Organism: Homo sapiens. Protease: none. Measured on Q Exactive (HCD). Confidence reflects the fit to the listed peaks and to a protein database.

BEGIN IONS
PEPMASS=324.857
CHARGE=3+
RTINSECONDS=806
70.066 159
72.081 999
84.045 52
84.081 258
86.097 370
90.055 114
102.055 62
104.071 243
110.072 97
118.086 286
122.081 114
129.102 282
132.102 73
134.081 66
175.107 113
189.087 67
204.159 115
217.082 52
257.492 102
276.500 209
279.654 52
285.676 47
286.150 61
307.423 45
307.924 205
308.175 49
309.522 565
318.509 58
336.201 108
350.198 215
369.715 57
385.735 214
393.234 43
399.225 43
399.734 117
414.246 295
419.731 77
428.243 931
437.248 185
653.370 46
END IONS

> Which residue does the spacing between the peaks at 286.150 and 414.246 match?
Difference 128.096, in line with lysine (K) (residue mass 128.095).

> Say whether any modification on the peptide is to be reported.
No modifications to list.

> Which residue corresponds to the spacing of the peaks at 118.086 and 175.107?
Between the peaks lies a gap of 57.021, matching glycine (G), for which the residue mass is 57.021.

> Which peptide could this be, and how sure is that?
REKREVGV [0.99]

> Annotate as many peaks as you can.
imm V at 72.081, imm E-H2O at 84.045, imm K-NH3 at 84.081, imm E at 102.055, y1 at 118.086, y2 at 175.107, b4^2+ at 285.676, b2 at 286.150, b5^2+ at 350.198, b6^2+ at 399.734, b3 at 414.246, b7-NH3^2+ at 419.731, b7^2+ at 428.243

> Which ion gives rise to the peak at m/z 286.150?
m/z 286.150 is assigned as b2, that is, the first 2 residues (RE), charge 1+.